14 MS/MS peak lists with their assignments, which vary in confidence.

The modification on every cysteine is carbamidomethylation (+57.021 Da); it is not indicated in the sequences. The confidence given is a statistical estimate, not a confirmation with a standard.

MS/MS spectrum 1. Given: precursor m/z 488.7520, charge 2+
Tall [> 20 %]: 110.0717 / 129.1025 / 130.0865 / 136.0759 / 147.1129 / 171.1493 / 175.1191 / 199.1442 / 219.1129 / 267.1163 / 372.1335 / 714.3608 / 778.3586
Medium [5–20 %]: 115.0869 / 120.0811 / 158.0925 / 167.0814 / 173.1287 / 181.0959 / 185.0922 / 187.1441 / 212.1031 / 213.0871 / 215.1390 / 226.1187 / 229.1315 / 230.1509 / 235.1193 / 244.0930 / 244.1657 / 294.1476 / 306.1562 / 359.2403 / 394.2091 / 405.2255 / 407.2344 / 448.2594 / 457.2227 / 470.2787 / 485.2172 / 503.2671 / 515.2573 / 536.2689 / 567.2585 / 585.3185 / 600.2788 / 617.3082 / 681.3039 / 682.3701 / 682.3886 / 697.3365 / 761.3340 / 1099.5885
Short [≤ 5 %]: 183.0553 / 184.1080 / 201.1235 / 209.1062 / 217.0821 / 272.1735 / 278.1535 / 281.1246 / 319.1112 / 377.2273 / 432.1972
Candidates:
* VVPNCIM[+15.9949]K | fairly high
Fragment assignments:
171.15: a2
778.36: y6
714.36: y6-CH4SO
129.10: y1-H2O
372.13: internal PNC
147.11: y1
130.09: y1-NH3
199.14: b2
617.31: y5-CH4SO
294.15: y2
567.26: y4
681.30: y5
485.22: internal PNCI
503.27: y4-CH4SO
761.33: y6-NH3
230.15: y2-CH4SO
407.23: y3

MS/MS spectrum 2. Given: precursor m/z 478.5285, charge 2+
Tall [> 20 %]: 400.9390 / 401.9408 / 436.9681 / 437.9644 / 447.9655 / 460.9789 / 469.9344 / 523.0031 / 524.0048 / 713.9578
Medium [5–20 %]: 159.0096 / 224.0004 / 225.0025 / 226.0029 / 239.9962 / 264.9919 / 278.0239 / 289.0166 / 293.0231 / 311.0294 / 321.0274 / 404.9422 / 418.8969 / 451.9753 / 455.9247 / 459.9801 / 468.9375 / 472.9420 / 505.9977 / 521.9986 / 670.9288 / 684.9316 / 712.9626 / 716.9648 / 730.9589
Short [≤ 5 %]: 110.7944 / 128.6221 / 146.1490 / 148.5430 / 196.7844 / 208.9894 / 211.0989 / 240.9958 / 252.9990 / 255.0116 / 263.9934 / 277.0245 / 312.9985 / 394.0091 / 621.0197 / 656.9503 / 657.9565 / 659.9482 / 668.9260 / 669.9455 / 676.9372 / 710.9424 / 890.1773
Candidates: no confident match

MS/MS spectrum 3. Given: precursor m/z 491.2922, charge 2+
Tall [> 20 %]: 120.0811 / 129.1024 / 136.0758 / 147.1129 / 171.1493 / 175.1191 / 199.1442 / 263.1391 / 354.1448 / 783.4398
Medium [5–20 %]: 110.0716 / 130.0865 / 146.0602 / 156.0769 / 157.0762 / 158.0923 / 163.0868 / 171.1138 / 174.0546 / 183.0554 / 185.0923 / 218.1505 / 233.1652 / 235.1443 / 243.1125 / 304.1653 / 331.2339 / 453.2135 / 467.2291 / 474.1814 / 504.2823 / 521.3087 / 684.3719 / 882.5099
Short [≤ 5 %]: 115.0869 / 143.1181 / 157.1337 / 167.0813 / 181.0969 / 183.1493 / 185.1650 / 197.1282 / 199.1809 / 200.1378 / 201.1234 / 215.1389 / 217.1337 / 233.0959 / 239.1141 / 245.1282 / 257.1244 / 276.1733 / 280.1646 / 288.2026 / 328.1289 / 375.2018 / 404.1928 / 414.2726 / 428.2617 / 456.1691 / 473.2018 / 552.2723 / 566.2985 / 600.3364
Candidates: no confident match

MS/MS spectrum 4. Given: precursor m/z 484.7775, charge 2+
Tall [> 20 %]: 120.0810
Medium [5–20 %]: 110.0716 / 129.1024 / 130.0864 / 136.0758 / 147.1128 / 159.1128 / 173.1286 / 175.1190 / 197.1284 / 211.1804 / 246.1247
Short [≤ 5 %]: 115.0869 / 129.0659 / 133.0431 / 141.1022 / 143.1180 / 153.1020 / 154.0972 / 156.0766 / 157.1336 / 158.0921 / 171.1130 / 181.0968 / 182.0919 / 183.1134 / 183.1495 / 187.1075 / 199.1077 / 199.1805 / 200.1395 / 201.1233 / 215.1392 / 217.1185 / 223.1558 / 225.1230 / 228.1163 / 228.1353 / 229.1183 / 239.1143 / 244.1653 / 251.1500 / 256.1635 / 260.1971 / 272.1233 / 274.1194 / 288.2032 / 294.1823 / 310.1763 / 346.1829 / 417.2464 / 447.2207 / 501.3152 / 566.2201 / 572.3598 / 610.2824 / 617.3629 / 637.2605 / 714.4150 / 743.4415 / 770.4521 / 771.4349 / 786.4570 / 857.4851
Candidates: no peptide assigned

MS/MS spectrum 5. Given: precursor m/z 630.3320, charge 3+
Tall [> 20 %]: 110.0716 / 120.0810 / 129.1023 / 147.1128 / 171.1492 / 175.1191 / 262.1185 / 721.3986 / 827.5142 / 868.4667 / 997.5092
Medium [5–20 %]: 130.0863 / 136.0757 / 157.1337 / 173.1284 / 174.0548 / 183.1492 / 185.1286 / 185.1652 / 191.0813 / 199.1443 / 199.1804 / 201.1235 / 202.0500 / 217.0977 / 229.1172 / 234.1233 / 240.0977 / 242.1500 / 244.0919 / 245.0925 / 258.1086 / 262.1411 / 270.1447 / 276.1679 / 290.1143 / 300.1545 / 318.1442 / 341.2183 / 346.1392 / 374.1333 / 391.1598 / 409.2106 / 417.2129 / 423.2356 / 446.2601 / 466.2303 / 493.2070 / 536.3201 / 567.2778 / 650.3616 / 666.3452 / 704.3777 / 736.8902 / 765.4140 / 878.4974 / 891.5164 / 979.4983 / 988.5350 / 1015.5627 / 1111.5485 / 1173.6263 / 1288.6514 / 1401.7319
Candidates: none found

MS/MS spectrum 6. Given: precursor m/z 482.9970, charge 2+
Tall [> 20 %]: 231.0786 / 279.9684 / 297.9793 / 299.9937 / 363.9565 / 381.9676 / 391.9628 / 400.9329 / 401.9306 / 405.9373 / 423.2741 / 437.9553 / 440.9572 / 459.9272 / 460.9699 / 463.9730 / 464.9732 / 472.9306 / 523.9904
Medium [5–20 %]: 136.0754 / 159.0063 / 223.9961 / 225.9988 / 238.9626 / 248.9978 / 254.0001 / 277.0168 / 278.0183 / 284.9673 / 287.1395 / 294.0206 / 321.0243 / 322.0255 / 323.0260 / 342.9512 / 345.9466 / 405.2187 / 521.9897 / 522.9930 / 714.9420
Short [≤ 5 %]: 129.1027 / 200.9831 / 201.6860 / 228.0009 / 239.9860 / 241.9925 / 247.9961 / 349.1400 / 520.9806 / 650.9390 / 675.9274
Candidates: no peptide assigned

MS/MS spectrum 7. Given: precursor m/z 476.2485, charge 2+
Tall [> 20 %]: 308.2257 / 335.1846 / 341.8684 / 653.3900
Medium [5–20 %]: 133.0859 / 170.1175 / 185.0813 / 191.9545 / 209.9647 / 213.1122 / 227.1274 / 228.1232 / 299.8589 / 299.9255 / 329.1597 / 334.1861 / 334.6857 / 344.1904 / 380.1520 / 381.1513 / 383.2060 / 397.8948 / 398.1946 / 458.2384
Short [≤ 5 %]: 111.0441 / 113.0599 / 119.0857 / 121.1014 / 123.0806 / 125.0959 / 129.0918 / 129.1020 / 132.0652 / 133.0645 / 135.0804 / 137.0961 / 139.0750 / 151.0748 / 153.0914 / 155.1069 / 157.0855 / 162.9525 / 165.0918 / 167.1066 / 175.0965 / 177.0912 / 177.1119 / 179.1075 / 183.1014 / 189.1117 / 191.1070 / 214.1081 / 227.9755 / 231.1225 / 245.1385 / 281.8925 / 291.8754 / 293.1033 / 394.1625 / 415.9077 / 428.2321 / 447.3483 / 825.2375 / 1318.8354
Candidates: no peptide assigned

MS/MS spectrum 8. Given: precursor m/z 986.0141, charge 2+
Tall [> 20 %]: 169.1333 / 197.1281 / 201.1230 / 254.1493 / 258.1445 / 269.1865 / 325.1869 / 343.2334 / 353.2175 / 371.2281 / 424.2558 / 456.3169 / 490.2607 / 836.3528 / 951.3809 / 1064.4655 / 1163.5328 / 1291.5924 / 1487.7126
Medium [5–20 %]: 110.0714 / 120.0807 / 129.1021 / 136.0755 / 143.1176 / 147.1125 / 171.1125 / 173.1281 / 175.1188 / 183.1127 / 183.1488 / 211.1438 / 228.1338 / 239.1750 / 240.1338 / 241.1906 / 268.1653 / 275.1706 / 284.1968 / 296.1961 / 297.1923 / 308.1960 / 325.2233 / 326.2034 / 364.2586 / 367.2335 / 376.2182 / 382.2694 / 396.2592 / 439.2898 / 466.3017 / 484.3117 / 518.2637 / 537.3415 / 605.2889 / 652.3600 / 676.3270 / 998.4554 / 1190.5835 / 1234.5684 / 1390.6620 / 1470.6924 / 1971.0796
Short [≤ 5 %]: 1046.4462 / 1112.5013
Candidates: no peptide assigned

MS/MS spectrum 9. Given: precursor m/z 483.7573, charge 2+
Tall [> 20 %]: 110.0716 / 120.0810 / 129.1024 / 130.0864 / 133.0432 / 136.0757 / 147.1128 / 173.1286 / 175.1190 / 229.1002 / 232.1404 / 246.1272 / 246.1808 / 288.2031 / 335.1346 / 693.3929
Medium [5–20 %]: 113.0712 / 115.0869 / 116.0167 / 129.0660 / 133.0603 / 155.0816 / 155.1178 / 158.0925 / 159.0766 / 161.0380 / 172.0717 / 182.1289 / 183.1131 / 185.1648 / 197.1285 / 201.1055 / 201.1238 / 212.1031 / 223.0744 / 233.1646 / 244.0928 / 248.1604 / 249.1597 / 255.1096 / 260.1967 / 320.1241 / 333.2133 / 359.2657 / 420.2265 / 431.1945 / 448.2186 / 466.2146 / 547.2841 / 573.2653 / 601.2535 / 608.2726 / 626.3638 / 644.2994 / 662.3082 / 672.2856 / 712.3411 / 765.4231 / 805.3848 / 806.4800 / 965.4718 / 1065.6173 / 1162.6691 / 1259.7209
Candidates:
* CLGNYLVK | fairly high
Fragment assignments:
147.11: y1
246.13: a2
129.10: y1-H2O
130.09: y1-NH3
335.13: internal GNY
136.08: imm(Y)
693.39: y6
133.04: a1
246.18: y2
448.22: internal LGNY
359.27: y3
806.48: y7

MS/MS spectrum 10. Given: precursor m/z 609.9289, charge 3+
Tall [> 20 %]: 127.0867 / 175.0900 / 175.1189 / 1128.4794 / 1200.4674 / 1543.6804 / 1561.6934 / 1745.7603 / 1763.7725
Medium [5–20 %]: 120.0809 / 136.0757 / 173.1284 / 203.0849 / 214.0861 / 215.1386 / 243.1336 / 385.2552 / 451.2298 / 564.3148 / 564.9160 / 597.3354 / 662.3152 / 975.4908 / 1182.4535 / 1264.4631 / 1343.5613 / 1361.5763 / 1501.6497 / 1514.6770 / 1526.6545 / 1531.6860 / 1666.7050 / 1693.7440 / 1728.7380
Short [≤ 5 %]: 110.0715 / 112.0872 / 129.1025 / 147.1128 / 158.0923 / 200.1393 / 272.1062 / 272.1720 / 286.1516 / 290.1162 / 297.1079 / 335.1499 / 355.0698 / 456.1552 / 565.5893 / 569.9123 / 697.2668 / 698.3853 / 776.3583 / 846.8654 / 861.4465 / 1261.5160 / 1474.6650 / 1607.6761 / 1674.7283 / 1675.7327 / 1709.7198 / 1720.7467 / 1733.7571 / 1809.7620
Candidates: no confident match

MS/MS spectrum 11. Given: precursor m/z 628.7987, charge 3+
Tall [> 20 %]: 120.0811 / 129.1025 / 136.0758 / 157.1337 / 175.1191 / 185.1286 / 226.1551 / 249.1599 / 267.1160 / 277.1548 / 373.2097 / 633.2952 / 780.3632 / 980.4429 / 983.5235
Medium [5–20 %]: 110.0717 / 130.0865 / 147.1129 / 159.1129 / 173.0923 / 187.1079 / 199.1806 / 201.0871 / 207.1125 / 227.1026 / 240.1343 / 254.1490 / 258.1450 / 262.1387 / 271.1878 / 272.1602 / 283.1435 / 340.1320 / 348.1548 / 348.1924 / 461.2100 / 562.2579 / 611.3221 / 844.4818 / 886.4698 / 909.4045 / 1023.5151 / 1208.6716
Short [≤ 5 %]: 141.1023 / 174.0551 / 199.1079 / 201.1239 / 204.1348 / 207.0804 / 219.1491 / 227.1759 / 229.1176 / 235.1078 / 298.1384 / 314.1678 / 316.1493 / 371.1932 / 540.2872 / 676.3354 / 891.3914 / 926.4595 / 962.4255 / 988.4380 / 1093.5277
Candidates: no reliable match

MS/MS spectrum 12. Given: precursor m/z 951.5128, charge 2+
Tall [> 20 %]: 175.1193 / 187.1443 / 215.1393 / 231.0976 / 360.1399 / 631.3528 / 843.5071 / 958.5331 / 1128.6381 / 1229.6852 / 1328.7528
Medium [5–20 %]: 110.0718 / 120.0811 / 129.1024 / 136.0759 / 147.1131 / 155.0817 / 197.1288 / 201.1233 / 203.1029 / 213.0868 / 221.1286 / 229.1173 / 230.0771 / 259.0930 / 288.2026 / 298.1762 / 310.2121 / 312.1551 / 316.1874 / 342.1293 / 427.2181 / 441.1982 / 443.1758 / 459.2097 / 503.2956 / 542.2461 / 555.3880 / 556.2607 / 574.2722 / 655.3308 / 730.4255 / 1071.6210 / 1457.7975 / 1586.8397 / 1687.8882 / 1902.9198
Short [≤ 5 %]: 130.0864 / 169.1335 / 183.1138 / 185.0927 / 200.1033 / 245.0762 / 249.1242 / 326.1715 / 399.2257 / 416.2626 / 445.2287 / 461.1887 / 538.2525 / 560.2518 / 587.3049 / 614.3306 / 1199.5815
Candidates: not identified

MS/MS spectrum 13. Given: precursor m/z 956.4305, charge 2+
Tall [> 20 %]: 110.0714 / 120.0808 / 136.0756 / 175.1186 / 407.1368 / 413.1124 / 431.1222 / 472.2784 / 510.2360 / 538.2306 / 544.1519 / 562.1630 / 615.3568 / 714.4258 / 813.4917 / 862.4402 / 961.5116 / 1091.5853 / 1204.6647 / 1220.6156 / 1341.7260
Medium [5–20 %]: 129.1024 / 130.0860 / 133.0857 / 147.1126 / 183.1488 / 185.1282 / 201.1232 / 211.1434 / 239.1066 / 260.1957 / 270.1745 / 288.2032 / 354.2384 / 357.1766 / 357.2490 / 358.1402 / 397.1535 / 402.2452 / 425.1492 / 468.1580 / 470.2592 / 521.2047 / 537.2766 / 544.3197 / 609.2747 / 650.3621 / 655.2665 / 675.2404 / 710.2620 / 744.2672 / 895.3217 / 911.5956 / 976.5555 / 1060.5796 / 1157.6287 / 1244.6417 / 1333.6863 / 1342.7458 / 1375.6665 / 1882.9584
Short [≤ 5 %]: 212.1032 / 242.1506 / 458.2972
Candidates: unknown

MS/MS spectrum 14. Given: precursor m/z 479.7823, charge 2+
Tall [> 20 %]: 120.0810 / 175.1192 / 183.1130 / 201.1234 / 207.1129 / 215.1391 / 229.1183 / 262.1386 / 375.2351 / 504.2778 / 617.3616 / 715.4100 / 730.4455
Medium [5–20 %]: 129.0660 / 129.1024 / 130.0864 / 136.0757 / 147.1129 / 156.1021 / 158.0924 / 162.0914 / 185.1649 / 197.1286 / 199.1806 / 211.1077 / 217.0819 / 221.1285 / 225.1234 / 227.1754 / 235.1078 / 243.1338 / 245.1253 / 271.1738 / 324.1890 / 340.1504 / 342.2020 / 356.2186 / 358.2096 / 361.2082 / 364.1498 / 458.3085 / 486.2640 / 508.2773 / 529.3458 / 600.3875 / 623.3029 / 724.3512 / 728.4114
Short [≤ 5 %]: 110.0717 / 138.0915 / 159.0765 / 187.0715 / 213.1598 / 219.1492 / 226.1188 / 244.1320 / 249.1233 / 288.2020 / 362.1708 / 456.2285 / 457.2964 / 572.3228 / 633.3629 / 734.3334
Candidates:
* EVLLEISR | fairly high
Fragment assignments:
201.12: a2
504.28: y4
617.36: y5
730.45: y6
375.24: y3
229.12: b2
175.12: y1
215.14: internal LE-CO
199.18: internal LL-CO
324.19: b3-H2O
245.13: y2-NH3
486.26: y4-H2O
243.13: internal LE
356.22: internal LLE
211.11: b2-H2O
227.18: internal LL
185.16: internal VL-CO
225.12: internal LE-H2O
158.09: y1-NH3
342.20: b3
358.21: y3-NH3
213.16: internal VL
244.13: y4-NH3++

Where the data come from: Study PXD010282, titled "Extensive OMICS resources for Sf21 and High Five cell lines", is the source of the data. Species in the dataset: Spodoptera frugiperda and Trichoplusia ni. Peptides were produced with trypsin as the protease. Charge deconvolution was applied to those fragments whose charge was readable.